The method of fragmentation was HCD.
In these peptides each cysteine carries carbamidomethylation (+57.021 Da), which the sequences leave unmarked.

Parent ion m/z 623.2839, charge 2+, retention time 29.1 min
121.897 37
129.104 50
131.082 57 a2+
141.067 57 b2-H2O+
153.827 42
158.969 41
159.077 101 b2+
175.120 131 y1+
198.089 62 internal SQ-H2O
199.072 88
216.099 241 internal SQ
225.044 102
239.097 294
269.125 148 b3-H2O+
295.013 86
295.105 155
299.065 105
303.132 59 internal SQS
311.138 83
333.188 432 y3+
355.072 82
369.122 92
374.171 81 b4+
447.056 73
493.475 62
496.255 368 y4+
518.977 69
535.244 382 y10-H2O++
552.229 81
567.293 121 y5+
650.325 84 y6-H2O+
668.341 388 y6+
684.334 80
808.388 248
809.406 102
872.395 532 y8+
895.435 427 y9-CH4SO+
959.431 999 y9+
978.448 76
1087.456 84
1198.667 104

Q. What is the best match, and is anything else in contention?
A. ASQSGM(ox)TAYGTR
ID confidence: 99%

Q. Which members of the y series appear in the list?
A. y1, y3, y4, y5, y6, y8 and y9.

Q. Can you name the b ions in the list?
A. b2 and b4.